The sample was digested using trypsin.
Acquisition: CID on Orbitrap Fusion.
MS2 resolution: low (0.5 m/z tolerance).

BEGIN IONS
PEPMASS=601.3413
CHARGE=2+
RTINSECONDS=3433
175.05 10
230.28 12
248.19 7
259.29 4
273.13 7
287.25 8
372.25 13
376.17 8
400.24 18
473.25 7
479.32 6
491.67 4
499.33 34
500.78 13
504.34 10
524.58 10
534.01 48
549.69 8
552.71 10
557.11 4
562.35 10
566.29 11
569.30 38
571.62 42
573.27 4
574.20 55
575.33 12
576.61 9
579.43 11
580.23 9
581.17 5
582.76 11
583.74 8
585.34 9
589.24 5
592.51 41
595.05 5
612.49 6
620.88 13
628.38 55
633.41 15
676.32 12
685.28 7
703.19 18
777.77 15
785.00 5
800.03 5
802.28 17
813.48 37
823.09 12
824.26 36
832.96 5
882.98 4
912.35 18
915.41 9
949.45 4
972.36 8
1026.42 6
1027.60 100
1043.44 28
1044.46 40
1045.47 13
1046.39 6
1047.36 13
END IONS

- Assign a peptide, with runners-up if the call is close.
  [TMT6plex]-GLVEGQVDR (confidence 99%)

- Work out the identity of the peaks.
  * 1027.60 = b(8)
* 574.20 = y(5)
* 628.38 = b(4)
* 592.51 = prec-H2O++
* 813.48 = b(6)
* 499.33 = b(3)
* 912.35 = b(7)
* 703.19 = y(6)
* 400.24 = b(2)
* 802.28 = y(7)
* 372.25 = a(2)
* 575.33 = y(5) iso1
* 175.05 = y(1)
* 915.41 = y(8)
* 287.25 = b(1)
* 273.13 = y(2)-NH3
* 557.11 = y(5)-NH3

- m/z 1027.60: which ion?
  The peak at m/z 1027.60 is the ion b(8), which here means the first 8 residues (GLVEGQVD), charge 1+.

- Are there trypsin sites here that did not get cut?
  Missed cleavages: none.

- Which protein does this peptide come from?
  Myosin-2 heavy chain (PAPYR_185, A0ABQ8UV24), residues 5855 to 5863.